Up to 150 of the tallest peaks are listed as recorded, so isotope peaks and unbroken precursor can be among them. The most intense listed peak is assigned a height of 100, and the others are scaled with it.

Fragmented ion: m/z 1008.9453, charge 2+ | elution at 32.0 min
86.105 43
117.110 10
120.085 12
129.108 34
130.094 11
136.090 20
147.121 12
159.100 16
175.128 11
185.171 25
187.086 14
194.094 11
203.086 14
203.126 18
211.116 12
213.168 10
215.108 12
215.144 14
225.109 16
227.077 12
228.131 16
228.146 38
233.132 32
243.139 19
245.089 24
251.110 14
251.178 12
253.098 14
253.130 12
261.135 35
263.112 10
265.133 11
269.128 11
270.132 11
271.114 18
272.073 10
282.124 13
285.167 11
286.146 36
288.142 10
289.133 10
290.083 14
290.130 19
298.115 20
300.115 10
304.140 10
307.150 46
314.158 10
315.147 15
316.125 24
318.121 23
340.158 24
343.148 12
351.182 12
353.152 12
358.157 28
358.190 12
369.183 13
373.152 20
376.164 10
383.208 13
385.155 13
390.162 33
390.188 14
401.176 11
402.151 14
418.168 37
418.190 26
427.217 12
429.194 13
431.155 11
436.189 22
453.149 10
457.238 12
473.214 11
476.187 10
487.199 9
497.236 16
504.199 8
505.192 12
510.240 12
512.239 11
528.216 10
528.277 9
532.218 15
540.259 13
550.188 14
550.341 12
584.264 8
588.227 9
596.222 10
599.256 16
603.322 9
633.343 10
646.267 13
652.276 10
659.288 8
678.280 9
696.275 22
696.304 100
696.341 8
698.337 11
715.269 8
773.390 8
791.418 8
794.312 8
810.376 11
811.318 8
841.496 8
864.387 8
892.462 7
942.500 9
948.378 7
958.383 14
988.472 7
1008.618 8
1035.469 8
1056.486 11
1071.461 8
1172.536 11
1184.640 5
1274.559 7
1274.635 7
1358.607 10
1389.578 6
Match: VLEDAMWTLFDPYEC[+57.0215]K (good, 90%)
Modified residues: carbamidomethylation on C15; Calculated monoisotopic mass: 2015.9009 Da; Share of listed intensity explained: 16%; Bonds covered: 9 of 15; Residues the ladder does not order: V1-D4, T8-L9, F10-D11, C15-K16
Explained peaks: y5 at 696.304, y2 at 307.150, y3-H2O at 418.168, y3 at 436.189, y4 at 599.256, y7 at 958.383, b4 at 457.238, y9 at 1172.536, y2-H2O at 289.133, y10 at 1358.607, b5 at 528.277, y6-NH3 at 794.312

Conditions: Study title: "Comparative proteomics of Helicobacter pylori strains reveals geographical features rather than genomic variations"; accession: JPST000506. Protease: trypsin.